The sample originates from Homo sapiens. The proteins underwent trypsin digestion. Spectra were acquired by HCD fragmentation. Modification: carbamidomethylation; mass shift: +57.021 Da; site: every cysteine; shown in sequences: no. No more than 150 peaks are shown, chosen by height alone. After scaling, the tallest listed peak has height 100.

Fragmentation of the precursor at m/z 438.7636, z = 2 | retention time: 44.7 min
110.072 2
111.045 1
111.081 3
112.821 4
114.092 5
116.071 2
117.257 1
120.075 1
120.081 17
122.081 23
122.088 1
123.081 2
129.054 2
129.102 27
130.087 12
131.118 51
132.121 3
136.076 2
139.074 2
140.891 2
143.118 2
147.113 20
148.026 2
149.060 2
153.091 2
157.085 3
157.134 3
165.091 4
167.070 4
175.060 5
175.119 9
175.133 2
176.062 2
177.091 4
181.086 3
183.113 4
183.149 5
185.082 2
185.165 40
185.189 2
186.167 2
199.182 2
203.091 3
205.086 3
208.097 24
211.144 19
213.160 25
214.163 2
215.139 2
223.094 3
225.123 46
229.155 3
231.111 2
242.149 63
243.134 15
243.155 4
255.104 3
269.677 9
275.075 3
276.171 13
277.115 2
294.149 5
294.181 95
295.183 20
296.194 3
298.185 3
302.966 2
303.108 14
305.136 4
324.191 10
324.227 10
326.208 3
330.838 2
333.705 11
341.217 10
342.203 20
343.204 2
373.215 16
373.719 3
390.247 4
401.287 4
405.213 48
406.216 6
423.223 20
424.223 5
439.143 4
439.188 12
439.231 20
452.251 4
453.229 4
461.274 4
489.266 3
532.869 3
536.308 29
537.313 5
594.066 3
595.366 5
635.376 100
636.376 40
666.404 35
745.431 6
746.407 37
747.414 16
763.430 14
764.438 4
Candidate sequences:
1. LQVIQ(+0.98)FK (99%)
Modifications: deamidation on Q5
Chemical formula: C42H69N9O11
Theoretical neutral mass: 875.5117 Da
Error: +1.1 ppm
Bond coverage: 6 of 6
Organism: Homo sapiens
Measured neutral mass: 875.513 Da
Stretches of unproven order: none
Interpreted peaks:
120.081 → imm(F)
129.102 → y1-H2O
130.087 → y1-NH3
147.113 → y1
185.165 → internal VI-CO
186.167 → internal VI-CO M+1
213.160 → internal VI
214.163 → internal VI M+1
215.139 → internal IQ(+0.98)-CO
225.123 → b2-NH3
242.149 → b2
243.134 → internal IQ(+0.98)
243.155 → b2 M+1
276.171 → y2-H2O
277.115 → internal Q(+0.98)F
294.181 → y2
295.183 → y2 M+1
324.191 → b3-NH3
341.217 → b3
342.203 → internal VIQ(+0.98)
343.204 → internal VIQ(+0.98) M+1
405.213 → y3-H2O
406.216 → y3-H2O M+1
423.223 → y3
424.223 → y3 M+1
536.308 → y4
537.313 → y4 M+1
635.376 → y5
636.376 → y5 M+1
746.407 → y6-NH3
747.414 → y6-NH3 M+1
763.430 → y6
764.438 → y6 M+1